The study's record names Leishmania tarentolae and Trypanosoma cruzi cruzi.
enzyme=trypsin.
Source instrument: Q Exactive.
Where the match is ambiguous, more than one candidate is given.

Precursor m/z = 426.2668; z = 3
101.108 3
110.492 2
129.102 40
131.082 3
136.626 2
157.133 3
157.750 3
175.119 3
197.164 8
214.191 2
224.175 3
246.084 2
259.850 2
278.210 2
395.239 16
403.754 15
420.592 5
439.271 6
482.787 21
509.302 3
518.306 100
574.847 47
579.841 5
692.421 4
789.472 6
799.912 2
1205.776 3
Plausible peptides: {"KIASAPPARIPR": "99%"}
Modified residues: none | Chemical formula: C57H101N19O14 | Calculated mass: 1275.7775 Da | Precursor mass error: +0.8 ppm | Backbone bonds with an ion: 6 of 11 | Source protein: Treble clef zinc finger domain-containing protein (C3747_2g119, A0A2V2XL05) | Position in protein: 242-253
What each peak is: 175.119 is y1 +R, 403.754 is y7++, 439.271 is y8++ +A, 482.787 is y9++ +S, 518.306 is y10++ +A, 574.847 is y11++ +I, 692.421 is y6-NH3, 789.472 is y7-NH3, 395.239 is y7-NH3++, 509.302 is y10-H2O++, 224.175 is b2-H2O, 101.108 is a1, 214.191 is a2, 420.592 is p-NH3+++